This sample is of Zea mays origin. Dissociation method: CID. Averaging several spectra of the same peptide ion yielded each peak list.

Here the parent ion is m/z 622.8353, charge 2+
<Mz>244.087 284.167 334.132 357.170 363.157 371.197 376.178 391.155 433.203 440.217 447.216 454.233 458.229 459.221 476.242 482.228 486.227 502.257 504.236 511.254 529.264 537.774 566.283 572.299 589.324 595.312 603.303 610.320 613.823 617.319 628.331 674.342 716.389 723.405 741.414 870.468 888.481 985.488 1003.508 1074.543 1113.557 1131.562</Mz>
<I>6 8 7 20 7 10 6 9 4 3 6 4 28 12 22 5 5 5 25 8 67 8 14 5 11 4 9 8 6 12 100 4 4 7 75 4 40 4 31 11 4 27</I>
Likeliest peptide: LGADFLVASSHK (0.99)
Share of listed intensity explained: 92%
Fragment ions: 244.087 [internal GAD] | 284.167 [y2] | 334.132 [internal ADF] | 357.170 [b4] | 371.197 [y3] | 376.178 [internal DFL] | 391.155 [internal GADF] | 440.217 [y4-18] | 447.216 [internal ADFL] | 458.229 [y4] | 476.242 [a5] | 486.227 [b5-18] | 502.257 [y9^2] | 504.236 [b5] | 511.254 [y5-18] | 529.264 [y5] | 537.774 [y10^2] | 566.283 [y11^2] | 589.324 [a6] | 610.320 [y6-18] | 613.823 [parent-18^2] | 617.319 [b6] | 628.331 [y6] | 716.389 [b7] | 723.405 [y7-18] | 741.414 [y7] | 870.468 [y8-18] | 888.481 [y8] | 985.488 [y9-18] | 1003.508 [y9] | 1074.543 [y10] | 1113.557 [y11-18] | 1131.562 [y11]